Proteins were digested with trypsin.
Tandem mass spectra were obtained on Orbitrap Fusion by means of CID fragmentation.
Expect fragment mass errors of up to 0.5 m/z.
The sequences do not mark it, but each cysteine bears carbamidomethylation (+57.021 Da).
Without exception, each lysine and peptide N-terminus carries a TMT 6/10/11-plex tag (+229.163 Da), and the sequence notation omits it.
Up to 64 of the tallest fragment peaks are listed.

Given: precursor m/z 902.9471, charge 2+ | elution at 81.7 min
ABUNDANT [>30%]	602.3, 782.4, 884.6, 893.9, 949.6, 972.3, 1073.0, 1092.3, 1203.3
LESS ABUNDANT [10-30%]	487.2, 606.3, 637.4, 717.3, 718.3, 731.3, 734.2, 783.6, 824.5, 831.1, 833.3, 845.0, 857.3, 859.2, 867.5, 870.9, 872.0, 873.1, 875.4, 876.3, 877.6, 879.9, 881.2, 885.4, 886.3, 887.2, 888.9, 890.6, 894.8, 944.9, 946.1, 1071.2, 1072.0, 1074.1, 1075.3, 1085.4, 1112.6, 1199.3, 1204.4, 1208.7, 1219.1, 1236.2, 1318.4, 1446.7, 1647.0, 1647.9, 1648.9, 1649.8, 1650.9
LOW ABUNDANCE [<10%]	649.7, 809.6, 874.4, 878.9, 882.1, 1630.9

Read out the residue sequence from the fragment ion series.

Precursor record: m/z 902.9471 | charge 2+ | neutral mass 1803.880 Da.

Reading from the C-terminal end, the y series starts at water plus a proton (19.018):
y 606.3: +587.3 = an unread stretch
y 734.2: +127.9 = Q
y 833.3: +99.1 = V
y 1203.3: +370.0 = an unread stretch
y 1318.4: +115.1 = D
y 1446.7: +128.3 = Q
Beyond the last y ion, up to the whole peptide (MH+): 358.2 = E with the terminal +229.16

From the N-terminus, the b series, with one proton (1.007) as its origin:
b2 487.2: +486.2 = a gap (could be A + W, or C(+57.02) + P, or E + Q, or R + T, after taking off the terminal +229.16, in either order)
b4 731.3: +244.1 = a gap (could be D + E, or F + P, or L/I + M, or M(+15.99) + P, in either order)
b5 859.2: +127.9 = Q
b6 972.3: +113.1 = L/I
b7 1071.2: +98.9 = V
b8 1199.3: +128.1 = Q
MH+ less water exceeds the last b ion by 587.6, corresponding to an unread stretch

Joining the ladders at b 731.3 and y 1203.3: 128.7 = E

Reading, N- to C-terminus: EQDEQLVQ{587.3} (unresolved stretches are given as masses). Leu and Ile weigh the same, so both are written L.

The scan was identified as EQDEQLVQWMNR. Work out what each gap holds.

WMNR weighs 587.264, for the gap of 587.3.
The whole peptide comes to 1803.878 Da, against 1803.880 measured.

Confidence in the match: secure
Ions assigned:
ion	m/z
y4	606.3
y5	734.2
y6	833.3
y9	1203.3
y10	1318.4
y11	1446.7
b2	487.2
b4	731.3
b5	859.2
b6	972.3
b7	1071.2
b8	1199.3
a5	831.1
y9(2+) or b3	602.3
parent-H2O(2+)	893.9
y9+i	1204.4